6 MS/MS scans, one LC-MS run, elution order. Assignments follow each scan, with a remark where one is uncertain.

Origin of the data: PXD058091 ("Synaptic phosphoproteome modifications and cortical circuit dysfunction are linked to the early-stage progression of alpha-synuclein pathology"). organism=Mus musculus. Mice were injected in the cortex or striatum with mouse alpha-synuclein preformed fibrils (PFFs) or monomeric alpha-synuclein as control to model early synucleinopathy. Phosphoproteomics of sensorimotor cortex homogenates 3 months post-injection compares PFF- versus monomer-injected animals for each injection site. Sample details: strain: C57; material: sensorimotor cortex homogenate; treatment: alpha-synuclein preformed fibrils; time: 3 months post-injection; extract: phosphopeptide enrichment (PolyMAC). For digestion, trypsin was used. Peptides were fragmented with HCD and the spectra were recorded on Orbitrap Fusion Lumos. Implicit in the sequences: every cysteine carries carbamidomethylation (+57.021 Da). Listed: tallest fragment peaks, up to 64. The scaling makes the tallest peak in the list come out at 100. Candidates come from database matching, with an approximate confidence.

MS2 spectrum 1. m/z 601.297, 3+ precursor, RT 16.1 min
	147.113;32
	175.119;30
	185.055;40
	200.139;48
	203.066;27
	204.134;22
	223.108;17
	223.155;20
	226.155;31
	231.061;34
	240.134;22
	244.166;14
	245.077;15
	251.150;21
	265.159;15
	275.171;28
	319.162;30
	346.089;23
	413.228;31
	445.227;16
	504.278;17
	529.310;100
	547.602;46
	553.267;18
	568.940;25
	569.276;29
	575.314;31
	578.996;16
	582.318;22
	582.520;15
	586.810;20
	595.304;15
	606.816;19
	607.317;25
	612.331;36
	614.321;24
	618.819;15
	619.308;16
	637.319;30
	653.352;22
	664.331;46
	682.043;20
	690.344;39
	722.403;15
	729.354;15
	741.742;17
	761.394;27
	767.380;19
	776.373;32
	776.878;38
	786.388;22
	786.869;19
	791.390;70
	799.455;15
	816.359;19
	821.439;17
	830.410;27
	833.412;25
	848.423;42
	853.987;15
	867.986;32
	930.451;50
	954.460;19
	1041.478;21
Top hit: KTGQAAGFSYTDANKN(deam)K
Assignment confidence: 60%
Competing matches: KTGQAAGFSYTDAN(deam)KNK - 15%
Marked peaks, assuming the first:
	147.113;32 <y1>
	175.119;30 <?>
	185.055;40 <?>
	200.139;48 <?>
	203.066;27 <?>
	204.134;22 <?>
	223.108;17 <?>
	223.155;20 <?>
	226.155;31 <?>
	231.061;34 <?>
	240.134;22 <?>
	244.166;14 <?>
	245.077;15 <?>
	251.150;21 <?>
	265.159;15 <?>
	275.171;28 <?>
	319.162;30 <?>
	346.089;23 <?>
	413.228;31 <?>
	445.227;16 <?>
	504.278;17 <y4>
	529.310;100 <?>
	547.602;46 <?>
	553.267;18 <?>
	568.940;25 <?>
	569.276;29 <?>
	575.314;31 <y5>
	578.996;16 <?>
	582.318;22 <?>
	582.520;15 <?>
	586.810;20 <?>
	595.304;15 <?>
	606.816;19 <?>
	607.317;25 <?>
	612.331;36 <?>
	614.321;24 <b7>
	618.819;15 <?>
	619.308;16 <?>
	637.319;30 <?>
	653.352;22 <?>
	664.331;46 <?>
	682.043;20 <?>
	690.344;39 <y6>
	722.403;15 <?>
	729.354;15 <?>
	741.742;17 <?>
	761.394;27 <b8>
	767.380;19 <?>
	776.373;32 <?>
	776.878;38 <?>
	786.388;22 <?>
	786.869;19 <y15++>
	791.390;70 <y7>
	799.455;15 <?>
	816.359;19 <?>
	821.439;17 <?>
	830.410;27 <b9-H2O>
	833.412;25 <?>
	848.423;42 <b9>
	853.987;15 <?>
	867.986;32 <?>
	930.451;50 <?>
	954.460;19 <y8>
	1041.478;21 <y9>

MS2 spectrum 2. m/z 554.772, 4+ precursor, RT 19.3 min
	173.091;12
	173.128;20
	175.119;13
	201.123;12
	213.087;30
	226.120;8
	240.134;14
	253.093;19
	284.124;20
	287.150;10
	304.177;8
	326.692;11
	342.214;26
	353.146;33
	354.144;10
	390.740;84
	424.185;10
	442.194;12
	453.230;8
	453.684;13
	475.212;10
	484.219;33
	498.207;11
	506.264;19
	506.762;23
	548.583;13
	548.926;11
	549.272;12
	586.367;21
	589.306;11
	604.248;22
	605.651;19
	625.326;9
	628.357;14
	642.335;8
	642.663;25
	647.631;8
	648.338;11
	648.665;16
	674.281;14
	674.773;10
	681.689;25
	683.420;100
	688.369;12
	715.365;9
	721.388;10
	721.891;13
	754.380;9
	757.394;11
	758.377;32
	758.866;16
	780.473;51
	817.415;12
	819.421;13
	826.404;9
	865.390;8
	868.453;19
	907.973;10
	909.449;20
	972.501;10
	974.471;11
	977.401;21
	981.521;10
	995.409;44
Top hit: DHTEQTET(-h2o)APDASAPPSVRPK
Assignment confidence: 30%
Marked peaks:
	173.091;12 <?>
	173.128;20 <?>
	175.119;13 <?>
	201.123;12 <?>
	213.087;30 <?>
	226.120;8 <?>
	240.134;14 <?>
	253.093;19 <b2>
	284.124;20 <int. ET(-h2o)A>
	287.150;10 <?>
	304.177;8 <?>
	326.692;11 <?>
	342.214;26 <y6++>
	353.146;33 <?>
	354.144;10 <b3>
	390.740;84 <y7++>
	424.185;10 <?>
	442.194;12 <int. QTET(-h2o)>
	453.230;8 <?>
	453.684;13 <b8-H2O++>
	475.212;10 <?>
	484.219;33 <?>
	498.207;11 <b9++>
	506.264;19 <?>
	506.762;23 <?>
	548.583;13 <?>
	548.926;11 <?>
	549.272;12 <?>
	586.367;21 <y5>
	589.306;11 <?>
	604.248;22 <b11++>
	605.651;19 <?>
	625.326;9 <?>
	628.357;14 <?>
	642.335;8 <?>
	642.663;25 <?>
	647.631;8 <?>
	648.338;11 <?>
	648.665;16 <?>
	674.281;14 <b13-H2O++>
	674.773;10 <b13-NH3++>
	681.689;25 <?>
	683.420;100 <y6>
	688.369;12 <y14++>
	715.365;9 <?>
	721.388;10 <?>
	721.891;13 <?>
	754.380;9 <?>
	757.394;11 <?>
	758.377;32 <?>
	758.866;16 <?>
	780.473;51 <y7>
	817.415;12 <?>
	819.421;13 <?>
	826.404;9 <?>
	865.390;8 <?>
	868.453;19 <?>
	907.973;10 <?>
	909.449;20 <?>
	972.501;10 <?>
	974.471;11 <?>
	977.401;21 <b9-H2O>
	981.521;10 <?>
	995.409;44 <b9>

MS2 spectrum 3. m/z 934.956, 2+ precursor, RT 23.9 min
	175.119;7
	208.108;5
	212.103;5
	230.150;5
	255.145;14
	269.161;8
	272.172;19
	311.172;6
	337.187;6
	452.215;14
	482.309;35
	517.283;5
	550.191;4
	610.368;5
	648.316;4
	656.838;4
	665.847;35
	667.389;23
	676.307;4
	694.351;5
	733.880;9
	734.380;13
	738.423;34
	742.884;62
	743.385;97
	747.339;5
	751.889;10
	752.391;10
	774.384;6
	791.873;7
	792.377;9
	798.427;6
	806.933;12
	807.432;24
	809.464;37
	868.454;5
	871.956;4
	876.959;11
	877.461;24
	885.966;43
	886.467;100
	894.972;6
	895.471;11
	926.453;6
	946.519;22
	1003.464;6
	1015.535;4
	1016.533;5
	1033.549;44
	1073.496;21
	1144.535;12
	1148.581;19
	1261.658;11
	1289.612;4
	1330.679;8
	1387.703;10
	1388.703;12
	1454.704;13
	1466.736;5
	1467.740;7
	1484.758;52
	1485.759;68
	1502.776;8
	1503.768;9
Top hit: GTKPGS(ph)LDSHAAGQPLPR
Assignment confidence: 99%
Formula: C76H126N25O28P
Marked peaks:
	175.119;7 <y1>
	208.108;5 <?>
	212.103;5 <?>
	230.150;5 <int. TK>
	255.145;14 <y2-NH3>
	269.161;8 <b3-H2O>
	272.172;19 <y2>
	311.172;6 <?>
	337.187;6 <?>
	452.215;14 <?>
	482.309;35 <y4>
	517.283;5 <y10++>
	550.191;4 <int. PGS(ph)LD>
	610.368;5 <y5>
	648.316;4 <?>
	656.838;4 <?>
	665.847;35 <y13-H3PO4++>
	667.389;23 <y6>
	676.307;4 <?>
	694.351;5 <y14-H3PO4++>
	733.880;9 <?>
	734.380;13 <?>
	738.423;34 <y7>
	742.884;62 <y15-H3PO4++>
	743.385;97 <y15-H3PO4++ isotope>
	747.339;5 <?>
	751.889;10 <?>
	752.391;10 <?>
	774.384;6 <?>
	791.873;7 <y15++>
	792.377;9 <y15++ isotope>
	798.427;6 <?>
	806.933;12 <y16-H3PO4++>
	807.432;24 <y16-H3PO4++ isotope>
	809.464;37 <y8>
	868.454;5 <?>
	871.956;4 <?>
	876.959;11 <?>
	877.461;24 <?>
	885.966;43 <p-H3PO4++>
	886.467;100 <?>
	894.972;6 <?>
	895.471;11 <?>
	926.453;6 <?>
	946.519;22 <y9>
	1003.464;6 <?>
	1015.535;4 <y10-H2O>
	1016.533;5 <y10-NH3>
	1033.549;44 <y10>
	1073.496;21 <?>
	1144.535;12 <?>
	1148.581;19 <y11>
	1261.658;11 <y12>
	1289.612;4 <b14-H3PO4>
	1330.679;8 <y13-H3PO4>
	1387.703;10 <y14-H3PO4>
	1388.703;12 <y14-H3PO4 isotope>
	1454.704;13 <?>
	1466.736;5 <?>
	1467.740;7 <?>
	1484.758;52 <y15-H3PO4>
	1485.759;68 <y15-H3PO4 isotope>
	1502.776;8 <?>
	1503.768;9 <?>

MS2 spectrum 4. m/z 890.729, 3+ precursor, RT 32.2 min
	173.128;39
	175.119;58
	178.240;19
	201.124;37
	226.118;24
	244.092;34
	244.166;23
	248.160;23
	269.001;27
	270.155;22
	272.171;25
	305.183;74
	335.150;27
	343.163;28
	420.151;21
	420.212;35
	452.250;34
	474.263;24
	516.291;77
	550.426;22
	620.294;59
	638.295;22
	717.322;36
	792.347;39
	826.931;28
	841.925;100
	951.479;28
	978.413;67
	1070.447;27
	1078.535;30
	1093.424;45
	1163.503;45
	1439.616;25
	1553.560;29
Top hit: LSTDDLKTEEEGKMDGEGN(deam)AEDGTK
Assignment confidence: 90%
Formula: C106H172N28O50S; Protein: Sodium channel regulatory subunit beta-2 (Scn2b, Q56A07)
Marked peaks:
	173.128;39 <a2>
	175.119;58 <?>
	178.240;19 <?>
	201.124;37 <b2>
	226.118;24 <?>
	244.092;34 <int. GEG>
	244.166;23 <?>
	248.160;23 <y2>
	269.001;27 <?>
	270.155;22 <?>
	272.171;25 <?>
	305.183;74 <y3>
	335.150;27 <?>
	343.163;28 <?>
	420.151;21 <?>
	420.212;35 <y4>
	452.250;34 <?>
	474.263;24 <?>
	516.291;77 <?>
	550.426;22 <?>
	620.294;59 <y6>
	638.295;22 <?>
	717.322;36 <?>
	792.347;39 <y8>
	826.931;28 <?>
	841.925;100 <?>
	951.479;28 <?>
	978.413;67 <y10>
	1070.447;27 <?>
	1078.535;30 <?>
	1093.424;45 <y11>
	1163.503;45 <?>
	1439.616;25 <?>
	1553.560;29 <?>

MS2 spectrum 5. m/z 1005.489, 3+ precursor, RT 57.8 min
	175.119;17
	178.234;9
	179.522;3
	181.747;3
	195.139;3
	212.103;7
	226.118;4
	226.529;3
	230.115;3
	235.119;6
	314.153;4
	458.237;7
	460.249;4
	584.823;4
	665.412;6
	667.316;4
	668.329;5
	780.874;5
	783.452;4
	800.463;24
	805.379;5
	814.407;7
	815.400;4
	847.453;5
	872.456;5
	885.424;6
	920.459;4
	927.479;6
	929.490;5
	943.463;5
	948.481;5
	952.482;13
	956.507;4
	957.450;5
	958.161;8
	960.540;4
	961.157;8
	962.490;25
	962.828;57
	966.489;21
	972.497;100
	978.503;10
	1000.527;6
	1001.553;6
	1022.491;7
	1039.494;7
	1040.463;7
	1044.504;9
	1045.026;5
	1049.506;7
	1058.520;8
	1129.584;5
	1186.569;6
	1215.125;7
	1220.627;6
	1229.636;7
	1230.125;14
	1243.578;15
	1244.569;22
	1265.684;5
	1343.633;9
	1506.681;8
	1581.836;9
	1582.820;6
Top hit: ATERPMAQHS(ph)SRPELLEAEPGGLLTSR as its M+1 isotope
Assignment confidence: 45%
Competing matches: ATERPMAQHSS(ph)RPELLEAEPGGLLTSR as its M+1 isotope - 45%
Protein: Transmembrane protein 25 (Tmem25, Q9DCF1)
Marked peaks, assuming the first:
	175.119;17 <y1>
	178.234;9 <?>
	179.522;3 <?>
	181.747;3 <?>
	195.139;3 <?>
	212.103;7 <int. PGG>
	226.118;4 <?>
	226.529;3 <?>
	230.115;3 <?>
	235.119;6 <?>
	314.153;4 <?>
	458.237;7 <b4>
	460.249;4 <?>
	584.823;4 <?>
	665.412;6 <?>
	667.316;4 <?>
	668.329;5 <b6-H2O>
	780.874;5 <b14-H3PO4++>
	783.452;4 <?>
	800.463;24 <y8>
	805.379;5 <?>
	814.407;7 <?>
	815.400;4 <?>
	847.453;5 <?>
	872.456;5 <?>
	885.424;6 <b8>
	920.459;4 <?>
	927.479;6 <?>
	929.490;5 <y9>
	943.463;5 <?>
	948.481;5 <?>
	952.482;13 <?>
	956.507;4 <?>
	957.450;5 <?>
	958.161;8 <?>
	960.540;4 <?>
	961.157;8 <?>
	962.490;25 <?>
	962.828;57 <?>
	966.489;21 <?>
	972.497;100 <p-H3PO4+++>
	978.503;10 <?>
	1000.527;6 <y10>
	1001.553;6 <?>
	1022.491;7 <b9>
	1039.494;7 <?>
	1040.463;7 <?>
	1044.504;9 <?>
	1045.026;5 <?>
	1049.506;7 <?>
	1058.520;8 <b19-H3PO4++>
	1129.584;5 <y11>
	1186.569;6 <?>
	1215.125;7 <?>
	1220.627;6 <b23-H3PO4++>
	1229.636;7 <y23-H3PO4++>
	1230.125;14 <?>
	1243.578;15 <?>
	1244.569;22 <?>
	1265.684;5 <?>
	1343.633;9 <?>
	1506.681;8 <?>
	1581.836;9 <y15>
	1582.820;6 <?>

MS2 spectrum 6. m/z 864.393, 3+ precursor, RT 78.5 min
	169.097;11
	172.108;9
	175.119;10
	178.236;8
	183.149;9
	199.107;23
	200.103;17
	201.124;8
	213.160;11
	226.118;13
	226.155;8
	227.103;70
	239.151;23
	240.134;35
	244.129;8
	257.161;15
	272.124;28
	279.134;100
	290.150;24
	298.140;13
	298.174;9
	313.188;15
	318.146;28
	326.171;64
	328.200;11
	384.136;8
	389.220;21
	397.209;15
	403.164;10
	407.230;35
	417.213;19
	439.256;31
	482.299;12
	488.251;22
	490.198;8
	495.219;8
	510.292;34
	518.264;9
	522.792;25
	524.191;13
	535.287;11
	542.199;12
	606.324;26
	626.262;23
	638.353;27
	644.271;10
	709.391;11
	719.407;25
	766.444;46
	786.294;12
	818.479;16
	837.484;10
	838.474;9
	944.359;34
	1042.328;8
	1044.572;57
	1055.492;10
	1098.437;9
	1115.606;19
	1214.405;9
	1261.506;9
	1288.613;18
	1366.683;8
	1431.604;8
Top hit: GDVMSTACGT(ph)PGYVAPEVLAQKPY
Assignment confidence: 70%
Competing matches: GDVMST(ph)ACGTPGYVAPEVLAQKPY - 20%; GDVMSTACGTPGY(ph)VAPEVLAQKPY - 5%
Protein: Calcium/calmodulin-dependent protein kinase type 1D (Camk1d, Q8BW96)
Marked peaks, assuming the first:
	169.097;11 <?>
	172.108;9 <?>
	175.119;10 <?>
	178.236;8 <?>
	183.149;9 <?>
	199.107;23 <?>
	200.103;17 <?>
	201.124;8 <?>
	213.160;11 <?>
	226.118;13 <?>
	226.155;8 <?>
	227.103;70 <?>
	239.151;23 <?>
	240.134;35 <?>
	244.129;8 <a3>
	257.161;15 <?>
	272.124;28 <b3>
	279.134;100 <y2>
	290.150;24 <?>
	298.140;13 <int. APE>
	298.174;9 <?>
	313.188;15 <int. LAQ>
	318.146;28 <int. VMS>
	326.171;64 <int. PEV>
	328.200;11 <int. AQK>
	384.136;8 <?>
	389.220;21 <y3-H2O>
	397.209;15 <int. VAPE>
	403.164;10 <b4>
	407.230;35 <y3>
	417.213;19 <int. PGYV>
	439.256;31 <int. PEVL>
	482.299;12 <?>
	488.251;22 <int. PGYVA>
	490.198;8 <b5>
	495.219;8 <?>
	510.292;34 <int. PEVLA>
	518.264;9 <y4-NH3>
	522.792;25 <y9++>
	524.191;13 <?>
	535.287;11 <y4>
	542.199;12 <?>
	606.324;26 <y5>
	626.262;23 <?>
	638.353;27 <int. PEVLAQ>
	644.271;10 <b7-H2O>
	709.391;11 <?>
	719.407;25 <y6>
	766.444;46 <?>
	786.294;12 <?>
	818.479;16 <y7>
	837.484;10 <?>
	838.474;9 <?>
	944.359;34 <?>
	1042.328;8 <b10-H2O>
	1044.572;57 <y9>
	1055.492;10 <?>
	1098.437;9 <?>
	1115.606;19 <y10>
	1214.405;9 <?>
	1261.506;9 <?>
	1288.613;18 <?>
	1366.683;8 <?>
	1431.604;8 <?>